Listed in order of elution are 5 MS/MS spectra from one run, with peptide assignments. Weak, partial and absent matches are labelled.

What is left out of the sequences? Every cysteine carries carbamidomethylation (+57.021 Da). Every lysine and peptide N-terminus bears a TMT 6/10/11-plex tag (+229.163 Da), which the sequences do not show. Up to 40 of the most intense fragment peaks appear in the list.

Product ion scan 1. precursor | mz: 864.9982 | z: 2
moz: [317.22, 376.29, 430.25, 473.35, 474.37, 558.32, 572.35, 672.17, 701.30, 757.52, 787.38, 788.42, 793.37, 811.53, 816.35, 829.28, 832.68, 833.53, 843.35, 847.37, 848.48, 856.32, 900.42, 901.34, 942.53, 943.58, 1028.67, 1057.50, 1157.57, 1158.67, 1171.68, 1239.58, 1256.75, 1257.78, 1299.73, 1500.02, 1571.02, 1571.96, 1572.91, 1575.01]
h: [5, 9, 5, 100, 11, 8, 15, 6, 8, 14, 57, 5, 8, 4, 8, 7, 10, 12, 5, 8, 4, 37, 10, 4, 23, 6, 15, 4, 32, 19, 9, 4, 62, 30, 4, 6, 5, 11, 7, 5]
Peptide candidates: {"SLQNDLQEVPK": "99%"}
Precursor mass error: -0.3 ppm; Intensity explained: 83%; Backbone bonds with an ion: 10 of 10; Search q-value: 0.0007; Taxon: Homo sapiens; Neutral mass: 1727.982 Da; Peptide ends: one end was not made by the enzyme
Fragment matches: y1 376.29, y2 473.35, y3 572.35, y4 701.30, y5 829.28, y6 942.53, y7 1057.50, y8 1171.68, y9 1299.73, b1 317.22, b2 430.25, b3 558.32, b4 672.17, b5 787.38, b6 900.42, b7 1028.67, b8 1157.57, b9 1256.75, y5-H2O 811.53, b9-NH3 1239.58, prec-H2O^2 856.32, y2+i 474.37, b5+i 788.42, b6+i 901.34, y6+i 943.58, b8+i 1158.67, b9+i 1257.78

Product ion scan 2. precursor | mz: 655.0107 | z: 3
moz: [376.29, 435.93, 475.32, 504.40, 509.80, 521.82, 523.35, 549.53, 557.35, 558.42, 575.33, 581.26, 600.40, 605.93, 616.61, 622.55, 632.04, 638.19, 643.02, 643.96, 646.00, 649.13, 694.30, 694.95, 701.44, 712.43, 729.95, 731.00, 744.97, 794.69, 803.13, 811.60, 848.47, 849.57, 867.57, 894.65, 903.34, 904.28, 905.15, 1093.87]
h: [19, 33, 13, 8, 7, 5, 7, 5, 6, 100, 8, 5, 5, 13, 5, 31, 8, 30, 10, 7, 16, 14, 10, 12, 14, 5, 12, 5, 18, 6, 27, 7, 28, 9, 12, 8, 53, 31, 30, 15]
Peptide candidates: {"EYQISAGDFPEVK plus a sodium ion in place of a proton (+21.982 Da), site not determined": "90%"}
Taxon: Homo sapiens; Neutral mass: 1962.010 Da
Fragment matches: y1 376.29, y2 475.32, y4 701.44, y5 848.47, y7^2 521.82, y8^2 557.35, y12^2 803.13, b8^2 558.42, b9^2 632.04, b11^2 744.97, y11-H2O^2 712.43, b2-H2O 504.40, a3 or b9-H2O^2 622.55, y5+i 849.57

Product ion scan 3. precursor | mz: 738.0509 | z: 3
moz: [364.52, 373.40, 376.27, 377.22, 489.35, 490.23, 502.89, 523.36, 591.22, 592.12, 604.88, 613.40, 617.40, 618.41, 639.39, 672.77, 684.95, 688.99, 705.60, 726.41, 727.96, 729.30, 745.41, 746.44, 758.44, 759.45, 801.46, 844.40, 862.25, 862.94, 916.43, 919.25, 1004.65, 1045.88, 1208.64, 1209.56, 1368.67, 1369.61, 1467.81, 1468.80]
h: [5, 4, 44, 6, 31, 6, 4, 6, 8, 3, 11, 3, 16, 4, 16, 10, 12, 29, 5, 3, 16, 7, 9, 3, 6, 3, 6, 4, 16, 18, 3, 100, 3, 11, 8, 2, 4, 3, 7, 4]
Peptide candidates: {"MTEPIDEYCVQQLK": "99%"}
Precursor mass error: -0.6 ppm; Intensity explained: 71%; Backbone bonds with an ion: 10 of 13; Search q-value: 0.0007; Neutral mass: 2211.131 Da; Peptide ends: one end was not made by the enzyme
Fragment matches: y1 376.27, y2 489.35, y3 617.40, y4 745.41, y4^2 373.40, y5 844.40, y6 1004.65, y6^2 502.89, b3 591.22, b5 801.46, b6 916.43, b7^2 523.36, b8 1208.64, b8^2 604.88, b9 1368.67, b9^2 684.95, b10 1467.81, b12^2 862.25, b13^2 919.25, y1+i 377.22, y2+i 490.23, b3+i 592.12, y3+i 618.41, y4+i 746.44, b8+i 1209.56, b9+i 1369.61, b10+i 1468.80

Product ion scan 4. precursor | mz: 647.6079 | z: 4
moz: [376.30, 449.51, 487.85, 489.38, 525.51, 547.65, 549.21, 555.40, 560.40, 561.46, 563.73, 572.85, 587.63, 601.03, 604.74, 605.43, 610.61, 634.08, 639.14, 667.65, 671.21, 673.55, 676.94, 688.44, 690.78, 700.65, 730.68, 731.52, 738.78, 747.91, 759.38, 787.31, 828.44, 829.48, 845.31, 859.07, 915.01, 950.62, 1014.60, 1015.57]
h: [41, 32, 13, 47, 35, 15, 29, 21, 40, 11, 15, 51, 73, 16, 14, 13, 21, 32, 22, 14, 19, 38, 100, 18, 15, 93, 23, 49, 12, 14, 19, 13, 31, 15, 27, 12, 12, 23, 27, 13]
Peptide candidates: none found
Neutral mass: 2586.402 Da

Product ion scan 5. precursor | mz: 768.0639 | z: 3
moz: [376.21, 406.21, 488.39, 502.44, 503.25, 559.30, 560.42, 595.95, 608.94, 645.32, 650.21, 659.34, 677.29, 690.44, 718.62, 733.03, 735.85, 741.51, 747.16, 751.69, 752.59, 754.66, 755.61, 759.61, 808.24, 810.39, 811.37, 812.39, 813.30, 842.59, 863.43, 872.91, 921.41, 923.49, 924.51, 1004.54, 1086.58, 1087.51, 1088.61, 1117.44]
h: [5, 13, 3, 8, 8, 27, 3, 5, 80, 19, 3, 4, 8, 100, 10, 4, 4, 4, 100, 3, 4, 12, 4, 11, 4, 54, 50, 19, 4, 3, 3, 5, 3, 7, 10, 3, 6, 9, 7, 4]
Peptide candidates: {"ECCQ(deam)PVLVYIPPQAELR": "98%"}
Precursor mass error: -0.1 ppm; Intensity explained: 61%; Backbone bonds with an ion: 7 of 16; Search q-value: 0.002; Taxon: Homo sapiens; Neutral mass: 2301.170 Da
Fragment matches: y4 488.39, y7 810.39, y8 923.49, y9 1086.58, b4 808.24, b6 1004.54, b7 1117.44, b7^2 559.30, b8^2 608.94, b9^2 690.44, b10^2 747.16

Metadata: Sample origin: Homo sapiens. The study maps proteins near the angiotensin II type 1 receptor (AT1R) after stimulation with six ligands of different bias (full agonist, partial agonist, G protein-biased and beta-arrestin-biased agonists) at 90 s, 10 min and 60 min, using APEX peroxidase proximity labeling in receptor-overexpressing cells. Biotinylated proteins were enriched and quantified by multiplexed TMT proteomics, with four independent experiments per time point. Sample conditions: material: cells (streptavidin-enriched proximity-labeled proteins); genotype: doxycycline-inducible AT1R-APEX overexpression; extract: biotin-streptavidin enrichment; method: TMT multiplexed labeling, Orbitrap. The sample was digested using trypsin. The method of fragmentation was CID. Fragments were measured at unit resolution, so match them within 0.5 m/z.